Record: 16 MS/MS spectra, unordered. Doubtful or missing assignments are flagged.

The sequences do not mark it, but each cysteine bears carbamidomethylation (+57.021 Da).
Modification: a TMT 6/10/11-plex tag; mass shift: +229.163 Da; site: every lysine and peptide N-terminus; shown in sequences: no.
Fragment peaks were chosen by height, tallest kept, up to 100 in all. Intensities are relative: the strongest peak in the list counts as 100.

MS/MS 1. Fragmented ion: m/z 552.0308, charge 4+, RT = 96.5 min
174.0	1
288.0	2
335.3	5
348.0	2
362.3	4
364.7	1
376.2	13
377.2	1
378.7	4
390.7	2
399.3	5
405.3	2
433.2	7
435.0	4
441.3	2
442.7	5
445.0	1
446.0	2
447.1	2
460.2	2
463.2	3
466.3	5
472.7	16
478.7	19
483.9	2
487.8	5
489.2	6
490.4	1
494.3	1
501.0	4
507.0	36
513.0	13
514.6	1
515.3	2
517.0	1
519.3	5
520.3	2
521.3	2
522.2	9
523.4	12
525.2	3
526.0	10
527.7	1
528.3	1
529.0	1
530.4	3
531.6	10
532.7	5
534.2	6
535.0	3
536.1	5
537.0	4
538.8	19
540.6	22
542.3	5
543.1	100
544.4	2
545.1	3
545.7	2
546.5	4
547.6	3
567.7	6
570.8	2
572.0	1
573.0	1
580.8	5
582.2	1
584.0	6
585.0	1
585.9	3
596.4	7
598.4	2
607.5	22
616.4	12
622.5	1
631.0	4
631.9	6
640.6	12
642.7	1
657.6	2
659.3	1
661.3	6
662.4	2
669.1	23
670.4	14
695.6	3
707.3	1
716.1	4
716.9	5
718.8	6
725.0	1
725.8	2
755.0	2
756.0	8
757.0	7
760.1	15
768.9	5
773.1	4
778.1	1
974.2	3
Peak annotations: none
Possible peptides: no reliable match

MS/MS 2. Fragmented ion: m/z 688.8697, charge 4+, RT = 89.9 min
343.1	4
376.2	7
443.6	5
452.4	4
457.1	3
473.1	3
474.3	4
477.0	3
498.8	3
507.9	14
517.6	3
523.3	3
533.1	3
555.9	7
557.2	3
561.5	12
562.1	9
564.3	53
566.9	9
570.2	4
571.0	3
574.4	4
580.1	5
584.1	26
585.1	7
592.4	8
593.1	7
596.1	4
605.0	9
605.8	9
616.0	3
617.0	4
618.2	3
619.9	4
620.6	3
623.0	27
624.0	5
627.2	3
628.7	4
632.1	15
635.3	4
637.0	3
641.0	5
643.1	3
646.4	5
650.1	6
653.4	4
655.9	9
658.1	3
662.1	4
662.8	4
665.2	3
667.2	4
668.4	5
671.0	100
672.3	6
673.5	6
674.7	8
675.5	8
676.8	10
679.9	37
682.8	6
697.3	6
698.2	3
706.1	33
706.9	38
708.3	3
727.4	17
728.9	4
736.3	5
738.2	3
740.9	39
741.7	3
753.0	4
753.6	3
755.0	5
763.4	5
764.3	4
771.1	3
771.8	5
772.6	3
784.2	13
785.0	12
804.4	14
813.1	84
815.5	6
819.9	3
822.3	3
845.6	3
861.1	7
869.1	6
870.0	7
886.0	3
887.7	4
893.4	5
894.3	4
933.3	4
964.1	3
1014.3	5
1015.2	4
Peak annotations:
376.2 → y1
562.1 → y7++
671.0 → y9++
727.4 → y10++
784.2 → y11++
813.1 → y12++
623.0 → y14+++
507.9 → b8++
564.3 → b9++
706.9 → b12++
584.1 → b10-H2O++
Possible peptides: {"VQLGGSDQLGNIMSGYEFIHK picked at isotope +1": "very strong, 99%"}

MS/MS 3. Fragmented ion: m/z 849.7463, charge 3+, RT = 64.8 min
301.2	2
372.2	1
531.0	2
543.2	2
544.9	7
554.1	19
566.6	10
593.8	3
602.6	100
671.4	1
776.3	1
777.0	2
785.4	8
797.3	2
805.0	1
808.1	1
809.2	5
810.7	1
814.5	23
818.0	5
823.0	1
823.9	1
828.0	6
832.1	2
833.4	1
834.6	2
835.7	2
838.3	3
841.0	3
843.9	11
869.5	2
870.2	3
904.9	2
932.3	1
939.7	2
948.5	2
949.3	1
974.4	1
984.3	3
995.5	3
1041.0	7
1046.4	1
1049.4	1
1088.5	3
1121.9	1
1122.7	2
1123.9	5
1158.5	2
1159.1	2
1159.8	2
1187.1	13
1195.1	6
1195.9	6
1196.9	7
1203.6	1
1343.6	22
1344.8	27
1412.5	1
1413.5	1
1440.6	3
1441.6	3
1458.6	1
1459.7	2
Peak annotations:
809.2 → y7
995.5 → y9
1343.6 → y12
785.4 → b6
1088.5 → b8
544.9 → b8++
602.6 → b9++
869.5 → b14++
948.5 → b16++
984.3 → b17++
1440.6 → y13-H2O
1441.6 → y13-NH3
Possible peptides: {"AAGNQNFRN[+0.9840]GQYGEASALYER picked at isotope +1": "strong, 90%"}

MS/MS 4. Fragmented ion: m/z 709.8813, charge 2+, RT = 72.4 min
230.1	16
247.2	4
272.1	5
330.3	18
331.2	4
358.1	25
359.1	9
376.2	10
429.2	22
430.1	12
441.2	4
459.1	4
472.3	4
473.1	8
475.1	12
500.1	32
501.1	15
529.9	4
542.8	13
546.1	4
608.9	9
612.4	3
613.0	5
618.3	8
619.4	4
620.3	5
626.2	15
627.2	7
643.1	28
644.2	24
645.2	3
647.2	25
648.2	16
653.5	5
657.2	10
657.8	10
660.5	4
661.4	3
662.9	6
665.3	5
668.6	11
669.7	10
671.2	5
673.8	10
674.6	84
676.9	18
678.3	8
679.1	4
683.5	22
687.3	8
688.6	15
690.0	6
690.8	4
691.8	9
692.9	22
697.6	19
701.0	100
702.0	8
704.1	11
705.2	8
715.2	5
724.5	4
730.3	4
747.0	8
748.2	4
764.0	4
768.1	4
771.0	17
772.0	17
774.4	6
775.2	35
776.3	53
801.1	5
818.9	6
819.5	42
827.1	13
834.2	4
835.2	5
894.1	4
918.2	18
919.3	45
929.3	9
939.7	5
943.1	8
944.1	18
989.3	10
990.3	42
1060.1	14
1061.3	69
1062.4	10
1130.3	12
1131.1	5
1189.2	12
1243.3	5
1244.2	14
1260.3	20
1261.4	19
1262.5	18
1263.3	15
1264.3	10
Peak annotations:
475.1 → y3
546.1 → y4
643.1 → y5
771.0 → y7
918.2 → y8
989.3 → y9
358.1 → b1
429.2 → b2
500.1 → b3
647.2 → b4
704.1 → b5
775.2 → b6
1243.3 → b10
626.2 → y5-NH3
472.3 → a3
701.0 → parent-NH3++
627.2 → y5-NH3 isotope
Possible peptides: {"QAAFGAPAWNR picked at isotope +1": "very strong, 99%"}

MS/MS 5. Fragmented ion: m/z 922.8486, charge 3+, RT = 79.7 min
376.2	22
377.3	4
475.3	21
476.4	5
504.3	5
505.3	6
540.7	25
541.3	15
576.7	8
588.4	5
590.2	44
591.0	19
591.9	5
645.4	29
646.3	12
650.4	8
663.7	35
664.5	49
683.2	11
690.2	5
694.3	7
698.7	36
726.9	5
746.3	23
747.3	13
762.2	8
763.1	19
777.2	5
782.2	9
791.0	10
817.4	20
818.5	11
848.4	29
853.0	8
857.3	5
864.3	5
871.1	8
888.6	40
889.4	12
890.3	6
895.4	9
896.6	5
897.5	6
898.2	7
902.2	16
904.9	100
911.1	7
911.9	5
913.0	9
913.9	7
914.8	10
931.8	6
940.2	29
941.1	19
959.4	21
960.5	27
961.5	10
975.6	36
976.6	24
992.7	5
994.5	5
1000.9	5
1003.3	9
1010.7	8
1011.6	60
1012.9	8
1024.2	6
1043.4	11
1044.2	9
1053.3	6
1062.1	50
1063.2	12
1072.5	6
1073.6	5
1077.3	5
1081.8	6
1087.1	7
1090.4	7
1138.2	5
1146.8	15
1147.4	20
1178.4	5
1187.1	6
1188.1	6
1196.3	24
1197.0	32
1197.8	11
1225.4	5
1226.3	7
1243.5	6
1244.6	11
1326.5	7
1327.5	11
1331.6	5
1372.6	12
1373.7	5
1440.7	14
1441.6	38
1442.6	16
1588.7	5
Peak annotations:
376.2 → y1
475.3 → y2
588.4 → y3
746.3 → y5
817.4 → y6
888.6 → y7
959.4 → y8
1072.5 → y9
1440.7 → y14
895.4 → b6
505.3 → b8++
540.7 → b9++
590.2 → b10++
1326.5 → b11
663.7 → b11++
698.7 → b12++
726.9 → b13++
762.2 → b14++
791.0 → b15++
848.4 → b16++
904.9 → b17++
940.2 → b18++
975.6 → b19++
1146.8 → b23++
1196.3 → b24++
645.4 → y4 or b4
782.2 → b5 or b15-H2O++
377.3 → y1 isotope
476.4 → y2 isotope
747.3 → y5 isotope
818.5 → y6 isotope
889.4 → y7 isotope
1073.6 → y9 isotope
Possible peptides: {"EQASHLGGAVFS[-18.0106]GAGNIAAATGLVK": "strong, 90%"}

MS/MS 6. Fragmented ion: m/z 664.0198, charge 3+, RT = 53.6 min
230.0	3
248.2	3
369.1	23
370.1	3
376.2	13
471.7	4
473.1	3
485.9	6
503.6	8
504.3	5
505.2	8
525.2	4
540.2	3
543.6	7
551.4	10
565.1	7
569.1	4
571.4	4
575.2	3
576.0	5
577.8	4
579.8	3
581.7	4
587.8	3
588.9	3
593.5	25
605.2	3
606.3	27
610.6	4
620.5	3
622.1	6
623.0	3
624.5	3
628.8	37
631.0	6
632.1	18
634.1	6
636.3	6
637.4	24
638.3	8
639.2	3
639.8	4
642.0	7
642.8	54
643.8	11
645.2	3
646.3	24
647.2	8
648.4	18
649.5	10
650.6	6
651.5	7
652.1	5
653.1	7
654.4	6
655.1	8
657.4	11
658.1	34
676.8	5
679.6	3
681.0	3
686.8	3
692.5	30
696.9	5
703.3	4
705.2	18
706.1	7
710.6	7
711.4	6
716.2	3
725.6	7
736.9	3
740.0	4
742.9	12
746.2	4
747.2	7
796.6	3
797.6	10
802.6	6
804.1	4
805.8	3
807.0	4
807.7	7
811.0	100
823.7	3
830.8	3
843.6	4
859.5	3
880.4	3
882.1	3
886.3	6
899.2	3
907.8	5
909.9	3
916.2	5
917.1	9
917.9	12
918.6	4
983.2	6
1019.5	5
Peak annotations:
369.1 → y3
646.3 → b9++
811.0 → b12++
551.4 → y5-H2O
637.4 → b9-H2O++
658.1 → parent-H2O+++
370.1 → y3 isotope
Possible peptides: {"LSLCFRPTSEAEPPR picked at isotope +1": "very strong, 99%"}

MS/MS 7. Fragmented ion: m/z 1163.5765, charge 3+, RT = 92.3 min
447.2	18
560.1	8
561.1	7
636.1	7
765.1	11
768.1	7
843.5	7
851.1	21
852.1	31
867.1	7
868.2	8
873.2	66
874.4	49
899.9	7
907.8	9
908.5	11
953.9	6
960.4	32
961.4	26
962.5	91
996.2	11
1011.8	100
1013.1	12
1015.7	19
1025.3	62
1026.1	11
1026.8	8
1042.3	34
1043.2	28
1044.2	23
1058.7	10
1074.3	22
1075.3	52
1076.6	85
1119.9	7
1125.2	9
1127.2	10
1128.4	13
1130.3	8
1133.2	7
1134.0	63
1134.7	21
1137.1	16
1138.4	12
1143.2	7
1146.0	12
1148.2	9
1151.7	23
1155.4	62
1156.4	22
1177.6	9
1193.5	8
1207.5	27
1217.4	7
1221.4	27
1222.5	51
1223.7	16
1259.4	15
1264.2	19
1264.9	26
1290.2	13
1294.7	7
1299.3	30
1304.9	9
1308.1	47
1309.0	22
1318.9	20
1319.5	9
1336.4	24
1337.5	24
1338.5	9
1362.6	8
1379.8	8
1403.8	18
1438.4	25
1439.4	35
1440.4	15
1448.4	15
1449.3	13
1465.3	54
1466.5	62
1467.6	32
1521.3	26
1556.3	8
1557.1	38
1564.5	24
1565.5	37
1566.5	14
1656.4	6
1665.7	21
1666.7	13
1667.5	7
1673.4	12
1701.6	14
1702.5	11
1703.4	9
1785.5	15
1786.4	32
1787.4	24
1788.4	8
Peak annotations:
447.2 → y2
560.1 → y3
873.2 → y6
960.4 → y7
1074.3 → y8
1221.4 → y9
1336.4 → y10
1465.3 → y11
1564.5 → y12
1701.6 → y13
851.1 → y13++
907.8 → y14++
1304.9 → y21++
1362.6 → y22++
1565.5 → y25++
636.1 → b3
765.1 → b4
1439.4 → b10
1673.4 → b12
1786.4 → b13
962.5 → b14++
1011.8 → b15++
1076.6 → b16++
1134.0 → b17++
1207.5 → b18++
1308.1 → b20++
1521.3 → b24++
1557.1 → b25++
1448.4 → y11-NH3
1656.4 → b12-NH3
1025.3 → y16++ or b6-H2O
1337.5 → y10 isotope
1440.4 → b10 isotope
1449.3 → y11-NH3 isotope
1702.5 → y13 isotope
1787.4 → b13 isotope
Possible peptides: {"ENYEN[+0.9840]YIPADSFIHVEDFNSPSELAK picked at isotope +1": "moderate, 70%", "EN[+0.9840]YENYIPADSFIHVEDFNSPSELAK picked at isotope +1": "very weak, 20%"}

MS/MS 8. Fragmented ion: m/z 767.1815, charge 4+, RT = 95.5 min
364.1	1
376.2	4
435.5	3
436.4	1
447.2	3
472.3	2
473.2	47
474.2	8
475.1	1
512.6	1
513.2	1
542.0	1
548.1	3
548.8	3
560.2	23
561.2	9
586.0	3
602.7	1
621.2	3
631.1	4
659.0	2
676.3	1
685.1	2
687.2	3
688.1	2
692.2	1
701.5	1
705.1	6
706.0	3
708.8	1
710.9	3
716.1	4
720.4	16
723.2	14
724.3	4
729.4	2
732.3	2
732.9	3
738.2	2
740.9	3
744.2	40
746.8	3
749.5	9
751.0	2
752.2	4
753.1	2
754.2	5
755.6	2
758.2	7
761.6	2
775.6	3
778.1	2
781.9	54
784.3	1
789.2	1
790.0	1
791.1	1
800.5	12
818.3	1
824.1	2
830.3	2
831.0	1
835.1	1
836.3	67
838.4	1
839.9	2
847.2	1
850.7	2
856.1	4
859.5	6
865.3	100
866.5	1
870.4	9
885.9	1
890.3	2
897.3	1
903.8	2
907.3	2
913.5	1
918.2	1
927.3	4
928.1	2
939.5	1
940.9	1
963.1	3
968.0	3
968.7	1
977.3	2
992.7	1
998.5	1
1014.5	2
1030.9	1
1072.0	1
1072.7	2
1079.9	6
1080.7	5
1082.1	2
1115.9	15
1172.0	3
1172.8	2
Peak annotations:
376.2 → y1
560.2 → y3
723.2 → y4
836.3 → y5
865.3 → y23+++
870.4 → b7
749.5 → b14++
800.5 → b15++
1079.9 → b20++
1115.9 → b21++
1172.0 → b22++
890.3 → y6-NH3
473.2 → y2 or b3
561.2 → y3 isotope
724.3 → y4 isotope
Possible peptides: {"N[+0.9840]GALVNAATAGAQETPLHLVALYSPK": "weak, 50%", "NGALVN[+0.9840]AATAGAQETPLHLVALYSPK": "very weak, 30%"}

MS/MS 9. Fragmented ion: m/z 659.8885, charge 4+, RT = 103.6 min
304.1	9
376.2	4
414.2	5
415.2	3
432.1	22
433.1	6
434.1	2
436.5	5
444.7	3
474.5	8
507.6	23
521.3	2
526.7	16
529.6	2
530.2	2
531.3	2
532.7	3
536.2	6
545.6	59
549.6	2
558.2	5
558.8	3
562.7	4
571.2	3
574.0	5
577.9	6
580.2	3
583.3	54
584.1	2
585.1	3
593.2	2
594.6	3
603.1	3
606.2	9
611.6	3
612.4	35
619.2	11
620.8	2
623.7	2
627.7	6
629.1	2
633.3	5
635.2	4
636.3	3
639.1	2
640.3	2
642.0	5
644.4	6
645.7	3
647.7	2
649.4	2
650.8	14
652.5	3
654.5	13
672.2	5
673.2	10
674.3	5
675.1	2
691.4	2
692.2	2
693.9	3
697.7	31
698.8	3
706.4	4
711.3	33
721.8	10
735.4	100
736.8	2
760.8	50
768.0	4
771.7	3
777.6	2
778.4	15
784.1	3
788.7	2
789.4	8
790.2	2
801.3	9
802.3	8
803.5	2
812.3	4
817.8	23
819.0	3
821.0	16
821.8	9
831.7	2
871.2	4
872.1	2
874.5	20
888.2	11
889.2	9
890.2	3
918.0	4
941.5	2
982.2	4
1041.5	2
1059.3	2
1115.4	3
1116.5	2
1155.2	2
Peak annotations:
304.1 → y2
432.1 → y3
673.2 → y5
801.3 → y6
888.2 → y7
1115.4 → y10
526.7 → b8++
619.2 → b10++
654.5 → b11++
711.3 → b12++
760.8 → b13++
817.8 → b15++
874.5 → b16++
433.1 → y3 isotope
674.3 → y5 isotope
1116.5 → y10 isotope
Possible peptides: {"GRLPQLSAAIALVGGISQQLQER picked at isotope +2": "very strong, 98%"}

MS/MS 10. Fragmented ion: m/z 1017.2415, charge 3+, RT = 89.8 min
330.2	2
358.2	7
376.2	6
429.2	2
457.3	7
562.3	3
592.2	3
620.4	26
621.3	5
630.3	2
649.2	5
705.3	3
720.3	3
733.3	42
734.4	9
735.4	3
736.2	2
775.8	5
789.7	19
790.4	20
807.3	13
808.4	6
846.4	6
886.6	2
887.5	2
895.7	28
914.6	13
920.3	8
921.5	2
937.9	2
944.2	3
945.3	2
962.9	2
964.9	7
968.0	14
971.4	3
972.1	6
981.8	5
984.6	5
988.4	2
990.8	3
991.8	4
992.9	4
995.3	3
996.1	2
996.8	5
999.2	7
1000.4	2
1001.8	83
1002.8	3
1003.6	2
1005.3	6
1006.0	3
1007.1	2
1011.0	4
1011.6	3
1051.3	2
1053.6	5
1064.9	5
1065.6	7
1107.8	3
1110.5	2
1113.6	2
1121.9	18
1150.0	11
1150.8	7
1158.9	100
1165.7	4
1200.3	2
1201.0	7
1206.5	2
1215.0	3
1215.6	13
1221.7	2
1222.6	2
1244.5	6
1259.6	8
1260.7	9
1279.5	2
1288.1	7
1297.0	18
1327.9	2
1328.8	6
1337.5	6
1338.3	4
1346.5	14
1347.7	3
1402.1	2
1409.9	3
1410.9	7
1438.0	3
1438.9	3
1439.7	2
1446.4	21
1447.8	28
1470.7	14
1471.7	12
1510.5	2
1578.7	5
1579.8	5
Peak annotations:
376.2 → y1
562.3 → y3
649.2 → y4
720.3 → y5
807.3 → y6
920.3 → y7
1259.6 → y10
630.3 → y10++
1470.7 → y12
914.6 → y13++
972.1 → y14++
1053.6 → y15++
1110.5 → y16++
1158.9 → y17++
1215.6 → y18++
1297.0 → y19++
1346.5 → y20++
620.4 → b3
733.3 → b4
1579.8 → b9
895.7 → b11++
1001.8 → b13++
1065.6 → b14++
1121.9 → b15++
1165.7 → b16++
1201.0 → b17++
1150.0 → y17-H2O++
429.2 → a2
592.2 → a3
790.4 → b9++ or y6-NH3
621.3 → b3 isotope
734.4 → b4 isotope
808.4 → y6 isotope
1471.7 → y12 isotope
Possible peptides: {"QVYIPNYN[+0.9840]KPNPNQISASSVK": "weak, 60%", "QVYIPNYNKPNPN[+0.9840]QISASSVK": "very weak, 10%", "QVYIPNYNKPN[+0.9840]PNQISASSVK": "very weak, 10%"}

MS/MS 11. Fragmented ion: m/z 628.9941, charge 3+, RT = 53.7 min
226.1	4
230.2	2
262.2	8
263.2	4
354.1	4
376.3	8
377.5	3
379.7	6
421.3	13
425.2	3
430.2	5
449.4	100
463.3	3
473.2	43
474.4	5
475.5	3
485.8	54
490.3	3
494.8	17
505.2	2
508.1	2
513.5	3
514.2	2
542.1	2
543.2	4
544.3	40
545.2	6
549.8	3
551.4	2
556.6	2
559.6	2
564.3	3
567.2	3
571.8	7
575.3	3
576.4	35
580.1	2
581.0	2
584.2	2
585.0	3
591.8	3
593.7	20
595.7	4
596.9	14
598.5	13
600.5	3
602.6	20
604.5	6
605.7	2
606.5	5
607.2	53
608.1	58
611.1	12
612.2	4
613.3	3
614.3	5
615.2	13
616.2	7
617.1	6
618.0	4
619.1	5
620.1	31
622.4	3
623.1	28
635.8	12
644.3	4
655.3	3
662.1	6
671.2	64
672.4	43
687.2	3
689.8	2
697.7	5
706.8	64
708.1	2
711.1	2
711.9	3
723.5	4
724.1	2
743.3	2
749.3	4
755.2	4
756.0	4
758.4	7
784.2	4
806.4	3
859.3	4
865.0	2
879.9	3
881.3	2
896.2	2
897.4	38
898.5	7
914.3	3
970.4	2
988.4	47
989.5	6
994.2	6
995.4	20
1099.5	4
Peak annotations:
376.3 → y1
473.2 → y2
544.3 → y3
615.2 → y4
743.3 → y6
897.4 → y8
449.4 → y8++
758.4 → b6
859.3 → b7
988.4 → b8
494.8 → b8++
607.2 → b11++
970.4 → b8-H2O
485.8 → b8-H2O++
671.2 → b13++ or y13++
706.8 → b14++ or y14++
623.1 → parent-H2O+++
377.5 → y1 isotope
898.5 → y8 isotope
989.5 → b8 isotope
Possible peptides: {"DEAAAATEPGAGAAD[-18.0106]K": "strong, 90%"}

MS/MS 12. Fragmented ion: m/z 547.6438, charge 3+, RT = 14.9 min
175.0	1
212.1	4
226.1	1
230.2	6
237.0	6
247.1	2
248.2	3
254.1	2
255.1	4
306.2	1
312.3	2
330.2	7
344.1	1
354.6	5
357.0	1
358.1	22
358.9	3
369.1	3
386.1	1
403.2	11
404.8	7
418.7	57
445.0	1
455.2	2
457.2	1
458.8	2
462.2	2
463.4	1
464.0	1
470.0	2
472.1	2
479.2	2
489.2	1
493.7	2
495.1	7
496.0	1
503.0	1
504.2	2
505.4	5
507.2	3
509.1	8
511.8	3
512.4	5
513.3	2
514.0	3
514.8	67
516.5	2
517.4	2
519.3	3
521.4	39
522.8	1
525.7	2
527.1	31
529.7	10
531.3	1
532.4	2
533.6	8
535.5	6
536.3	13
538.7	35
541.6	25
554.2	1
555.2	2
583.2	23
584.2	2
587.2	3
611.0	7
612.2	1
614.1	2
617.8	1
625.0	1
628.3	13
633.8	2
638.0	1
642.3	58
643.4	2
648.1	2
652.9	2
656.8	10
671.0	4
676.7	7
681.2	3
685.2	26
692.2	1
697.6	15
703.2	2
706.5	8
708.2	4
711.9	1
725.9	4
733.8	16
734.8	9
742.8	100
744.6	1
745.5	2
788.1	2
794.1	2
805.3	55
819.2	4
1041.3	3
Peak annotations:
514.0 → y5
708.2 → y7
354.6 → y7++
805.3 → y8
403.2 → y8++
529.7 → y10++
642.3 → y12++
358.1 → b1
583.2 → b3
418.7 → b5++
628.3 → b9++
656.8 → b10++
685.2 → b11++
733.8 → b12++
255.1 → y2-NH3
369.1 → y4-NH3
330.2 → a1
541.6 → parent-H2O+++
358.9 → b1 isotope
584.2 → b3 isotope
Possible peptides: {"QPQPRPPPQGGPR": "very strong, 99%"}
Peptide ends: one end was not made by the enzyme

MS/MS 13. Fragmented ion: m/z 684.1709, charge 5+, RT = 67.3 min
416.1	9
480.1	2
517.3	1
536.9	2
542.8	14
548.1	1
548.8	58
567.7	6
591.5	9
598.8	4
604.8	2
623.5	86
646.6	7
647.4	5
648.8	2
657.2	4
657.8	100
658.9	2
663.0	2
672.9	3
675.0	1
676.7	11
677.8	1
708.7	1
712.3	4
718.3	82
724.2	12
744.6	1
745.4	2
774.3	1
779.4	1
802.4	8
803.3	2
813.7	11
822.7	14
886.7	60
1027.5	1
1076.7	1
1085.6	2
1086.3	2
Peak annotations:
623.5 → y7++
672.9 → y8++
822.7 → y11++
604.8 → y13+++
802.4 → b11++
886.7 → b13++
Possible peptides: {"GGDMSEEKPVDPAPTTVPDGENKK picked at isotope +2": "strong, 90%"}

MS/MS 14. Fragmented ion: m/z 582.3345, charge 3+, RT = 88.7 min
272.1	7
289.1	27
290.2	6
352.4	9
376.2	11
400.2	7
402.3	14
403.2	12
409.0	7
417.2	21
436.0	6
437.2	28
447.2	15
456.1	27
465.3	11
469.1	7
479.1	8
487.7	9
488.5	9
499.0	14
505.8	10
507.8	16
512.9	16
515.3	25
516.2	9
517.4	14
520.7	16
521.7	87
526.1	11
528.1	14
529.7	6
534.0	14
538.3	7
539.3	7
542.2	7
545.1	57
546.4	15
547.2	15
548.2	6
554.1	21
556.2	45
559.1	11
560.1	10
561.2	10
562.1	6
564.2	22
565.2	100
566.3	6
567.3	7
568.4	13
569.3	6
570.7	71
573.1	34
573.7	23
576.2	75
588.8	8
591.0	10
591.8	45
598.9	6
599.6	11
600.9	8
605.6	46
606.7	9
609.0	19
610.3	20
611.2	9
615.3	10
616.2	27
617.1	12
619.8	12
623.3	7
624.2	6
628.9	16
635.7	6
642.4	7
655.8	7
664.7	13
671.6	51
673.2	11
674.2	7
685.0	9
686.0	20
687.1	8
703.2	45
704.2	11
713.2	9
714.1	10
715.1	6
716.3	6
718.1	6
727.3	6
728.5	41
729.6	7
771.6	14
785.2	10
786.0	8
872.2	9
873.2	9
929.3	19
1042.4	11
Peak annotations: none
Possible peptides: unknown

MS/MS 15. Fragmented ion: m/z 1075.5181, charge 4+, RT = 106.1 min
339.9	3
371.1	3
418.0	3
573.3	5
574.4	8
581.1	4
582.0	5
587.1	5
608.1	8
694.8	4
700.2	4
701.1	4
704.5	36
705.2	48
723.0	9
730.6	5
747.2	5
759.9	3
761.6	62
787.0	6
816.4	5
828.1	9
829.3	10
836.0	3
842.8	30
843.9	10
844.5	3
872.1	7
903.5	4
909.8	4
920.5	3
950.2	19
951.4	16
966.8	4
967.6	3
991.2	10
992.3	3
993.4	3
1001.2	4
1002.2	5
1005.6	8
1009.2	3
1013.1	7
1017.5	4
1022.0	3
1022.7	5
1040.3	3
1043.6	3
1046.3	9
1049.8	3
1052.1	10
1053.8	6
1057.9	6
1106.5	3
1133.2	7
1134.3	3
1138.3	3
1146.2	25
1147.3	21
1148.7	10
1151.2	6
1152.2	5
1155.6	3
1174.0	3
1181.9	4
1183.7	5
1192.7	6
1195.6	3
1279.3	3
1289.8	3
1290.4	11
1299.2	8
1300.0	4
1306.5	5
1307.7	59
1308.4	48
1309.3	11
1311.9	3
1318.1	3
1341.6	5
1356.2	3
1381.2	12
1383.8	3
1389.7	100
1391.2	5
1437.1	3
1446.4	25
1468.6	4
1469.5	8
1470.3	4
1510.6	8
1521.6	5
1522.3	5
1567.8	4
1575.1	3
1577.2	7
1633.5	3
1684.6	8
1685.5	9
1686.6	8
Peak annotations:
608.1 → y4
723.0 → y5
836.0 → y6
950.2 → y7
1146.2 → y9
966.8 → y16++
1307.7 → y22++
587.1 → b3
700.2 → b4
828.1 → b5
991.2 → b6
1151.2 → b7
1279.3 → b8
704.5 → b9++
1521.6 → b10
1684.6 → b11
842.8 → b11++
1290.4 → b19++
1446.4 → b22-H2O++
992.3 → b6 isotope
1147.3 → y9 isotope
1152.2 → b7 isotope
1685.5 → b11 isotope
Possible peptides: {"EEVLQYCQEIYPELQITNVMEANQPVNIDSWCR picked at isotope +1": "strong, 90%"}

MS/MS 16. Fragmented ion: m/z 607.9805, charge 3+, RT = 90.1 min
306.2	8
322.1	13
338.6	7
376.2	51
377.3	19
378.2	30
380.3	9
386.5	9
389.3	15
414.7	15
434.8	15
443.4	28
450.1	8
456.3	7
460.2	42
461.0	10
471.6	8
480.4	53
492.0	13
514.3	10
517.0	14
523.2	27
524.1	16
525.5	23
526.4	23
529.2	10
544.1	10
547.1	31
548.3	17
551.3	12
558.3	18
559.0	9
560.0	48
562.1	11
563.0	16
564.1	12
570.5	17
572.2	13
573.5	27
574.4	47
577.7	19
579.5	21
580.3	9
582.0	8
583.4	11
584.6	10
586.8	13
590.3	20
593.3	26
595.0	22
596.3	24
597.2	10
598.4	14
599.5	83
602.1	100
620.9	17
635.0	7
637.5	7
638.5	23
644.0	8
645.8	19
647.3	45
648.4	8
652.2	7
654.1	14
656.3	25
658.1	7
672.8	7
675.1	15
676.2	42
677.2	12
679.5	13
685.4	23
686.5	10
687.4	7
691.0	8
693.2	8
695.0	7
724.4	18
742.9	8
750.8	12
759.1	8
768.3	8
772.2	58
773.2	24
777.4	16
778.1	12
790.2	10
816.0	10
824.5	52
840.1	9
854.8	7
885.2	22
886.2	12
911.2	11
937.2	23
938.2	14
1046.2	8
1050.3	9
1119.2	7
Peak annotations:
322.1 → y2
450.1 → y3
547.1 → y4
675.1 → y5
772.2 → y6
386.5 → y6++
885.2 → y7
443.4 → y7++
523.2 → y8++
563.0 → b2
676.2 → b3
777.4 → b4
937.2 → b5
1050.3 → b6
574.4 → b7++
638.5 → b8++
750.8 → b10++
824.5 → b11++
602.1 → parent-H2O+++
677.2 → b3 isotope
773.2 → y6 isotope
886.2 → y7 isotope
938.2 → b5 isotope
Possible peptides: {"WFLTCIN[-17.0265]QPQFR": "moderate, 80%", "WFLTCINQ[-17.0265]PQFR": "very weak, 10%"}

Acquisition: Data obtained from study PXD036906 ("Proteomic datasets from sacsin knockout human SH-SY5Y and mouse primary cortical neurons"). Origin (species): Mus musculus. Digestion of the proteins employed trypsin. Fragmentation = CID. Low-resolution MS/MS; allow 0.5 m/z on fragment masses.